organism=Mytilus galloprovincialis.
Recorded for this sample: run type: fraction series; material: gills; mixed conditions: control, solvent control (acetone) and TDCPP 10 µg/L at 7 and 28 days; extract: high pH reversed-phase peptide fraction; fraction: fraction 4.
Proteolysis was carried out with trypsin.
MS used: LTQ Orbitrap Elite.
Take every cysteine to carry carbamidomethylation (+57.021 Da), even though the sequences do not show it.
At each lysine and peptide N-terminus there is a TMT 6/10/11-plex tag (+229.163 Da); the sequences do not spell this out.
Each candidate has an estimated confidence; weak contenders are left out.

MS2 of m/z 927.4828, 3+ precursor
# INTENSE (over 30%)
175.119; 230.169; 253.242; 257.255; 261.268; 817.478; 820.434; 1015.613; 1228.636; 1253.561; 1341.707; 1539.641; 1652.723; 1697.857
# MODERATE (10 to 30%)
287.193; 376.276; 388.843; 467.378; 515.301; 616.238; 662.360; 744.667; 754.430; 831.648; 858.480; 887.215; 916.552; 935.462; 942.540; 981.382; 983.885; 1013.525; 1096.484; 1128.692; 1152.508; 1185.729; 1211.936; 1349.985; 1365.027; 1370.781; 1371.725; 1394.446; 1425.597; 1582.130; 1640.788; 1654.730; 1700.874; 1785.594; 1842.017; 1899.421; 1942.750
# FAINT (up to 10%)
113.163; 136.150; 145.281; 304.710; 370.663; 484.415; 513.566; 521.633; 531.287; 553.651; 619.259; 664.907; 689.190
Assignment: DKDVVIIGGGDTGCDCIATSLR
Conf.: 0.99
Close rivals: nothing close
PTMs: only the fixed ones
Monoisotopic mass: 2779.4250 Da
Precursor error: +0.6 ppm
Share of listed intensity explained: 35%
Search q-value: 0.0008
Organism: Mytilus galloprovincialis
Measured neutral mass: 2779.427 Da
Labelled peaks: y1 at 175.119; y7 at 820.434; y8 at 935.462; y10 at 1152.508; y11 at 1253.561; y13 at 1425.597; y15 at 1539.641; y16 at 1652.723; b3 at 817.478; b4 at 916.552; b5 at 1015.613; b6 at 1128.692; whole tag at 230.169